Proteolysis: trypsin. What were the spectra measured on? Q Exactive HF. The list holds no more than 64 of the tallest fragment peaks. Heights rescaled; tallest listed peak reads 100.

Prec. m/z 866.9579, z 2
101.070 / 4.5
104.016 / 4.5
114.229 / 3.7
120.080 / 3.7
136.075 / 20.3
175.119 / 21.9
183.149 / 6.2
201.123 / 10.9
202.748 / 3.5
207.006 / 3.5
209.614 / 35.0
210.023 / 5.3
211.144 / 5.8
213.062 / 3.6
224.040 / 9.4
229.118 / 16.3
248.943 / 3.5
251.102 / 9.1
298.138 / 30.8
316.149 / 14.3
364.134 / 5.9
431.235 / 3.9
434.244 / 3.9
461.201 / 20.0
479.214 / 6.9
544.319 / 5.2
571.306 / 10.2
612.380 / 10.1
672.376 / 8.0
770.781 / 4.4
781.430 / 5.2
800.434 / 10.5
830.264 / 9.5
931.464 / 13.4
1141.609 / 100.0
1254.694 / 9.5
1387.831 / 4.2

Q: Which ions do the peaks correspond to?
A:
  175.12 y1+ +R
  431.24 y3+ +QQ
  544.32 y4+ +L
  672.38 y5+ +Q
  800.43 y6+ +Q
  931.46 y7+ +M
  1141.61 y9+ +PL
  571.31 y9++
  1254.69 y10+ +L
  229.12 b2+ +DL
  316.15 b3+ +S
  479.21 b4+ +Y
  298.14 b3-H2O+
  461.20 b4-H2O+
  201.12 a2+
  183.15 internal LP-CO
  211.14 internal LP
  251.10 internal SY
  101.07 immonium Q
  136.08 immonium Y

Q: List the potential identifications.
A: DLSYLPLMQQLQQR
Reliability: 99%
Lower-ranked matches: -

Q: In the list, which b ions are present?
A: b2, b3 and b4.

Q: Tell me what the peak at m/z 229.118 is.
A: mz=229.118; ion=b2+; description=the first 2 residues (DL), charge 1+